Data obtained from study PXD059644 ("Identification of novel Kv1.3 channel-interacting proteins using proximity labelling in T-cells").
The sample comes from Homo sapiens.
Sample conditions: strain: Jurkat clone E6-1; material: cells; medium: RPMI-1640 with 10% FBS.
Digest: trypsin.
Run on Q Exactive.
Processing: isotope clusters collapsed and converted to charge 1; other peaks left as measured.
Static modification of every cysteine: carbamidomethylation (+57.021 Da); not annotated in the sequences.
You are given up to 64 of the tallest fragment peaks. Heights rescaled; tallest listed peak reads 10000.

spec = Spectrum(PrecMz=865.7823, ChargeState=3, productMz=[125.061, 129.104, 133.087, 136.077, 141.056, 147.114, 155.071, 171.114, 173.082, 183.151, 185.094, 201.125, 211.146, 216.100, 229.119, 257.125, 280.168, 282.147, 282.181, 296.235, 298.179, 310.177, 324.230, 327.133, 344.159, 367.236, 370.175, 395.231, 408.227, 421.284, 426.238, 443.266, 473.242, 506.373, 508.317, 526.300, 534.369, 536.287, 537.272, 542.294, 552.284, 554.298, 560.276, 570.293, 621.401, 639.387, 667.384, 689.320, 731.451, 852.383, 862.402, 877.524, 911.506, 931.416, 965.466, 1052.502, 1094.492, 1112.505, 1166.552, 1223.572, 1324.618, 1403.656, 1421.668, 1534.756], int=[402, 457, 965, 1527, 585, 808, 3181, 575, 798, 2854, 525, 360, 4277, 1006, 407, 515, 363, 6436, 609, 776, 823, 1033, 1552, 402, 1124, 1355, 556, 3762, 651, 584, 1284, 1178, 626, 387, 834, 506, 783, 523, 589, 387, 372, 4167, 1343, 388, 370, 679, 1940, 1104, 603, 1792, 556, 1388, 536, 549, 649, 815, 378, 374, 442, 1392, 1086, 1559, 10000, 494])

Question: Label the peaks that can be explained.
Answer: 147.114 y1 +K, 310.177 y2 +Y, 473.242 y3 +Y, 560.276 y4 +S, 689.320 y5 +E, 852.383 y6 +Y, 965.466 y7 +L, 1052.502 y8 +S, 1166.552 y9 +N, 1223.572 y10 +G, 1324.618 y11 +T, 1421.668 y12 +P, 1534.756 y13 +I, 185.094 b2 +[+42.0106]-AA, 282.147 b3 +P, 395.231 b4 +L, 508.317 b5 +I, 129.104 y1-18, 1403.656 y12-18, 367.236 a4, 183.151 int. PL-28, 201.125 int. LS, 211.146 int. PL, 216.100 int. SQ, 257.125 int. QQ, 280.168 int. PLS-18, 282.181 int. APL, 298.179 int. PLS, 324.230 int. PLI, 344.159 int. SQQ, 370.175 int. PTGN, 421.284 int. PLIP, 426.238 int. PLSQ, 534.369 int. PLIPL, 554.298 int. PLSQQ, 570.293 int. PTGNSL, 621.401 int. PLIPLS, 667.384 int. PLSQQI, 136.077 Imm-Y

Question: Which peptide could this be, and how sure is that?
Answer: [+42.0106]-AAPLIPLSQQIPTGNSLYESYYK
Estimated confidence: secure

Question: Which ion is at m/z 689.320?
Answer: The peak at m/z 689.320 is the ion y5, which here means the last 5 residues (ESYYK), charge 1+.

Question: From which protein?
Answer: Epidermal growth factor receptor substrate 15-like 1 (EPS15L1, Q9UBC2), residues 2 to 24.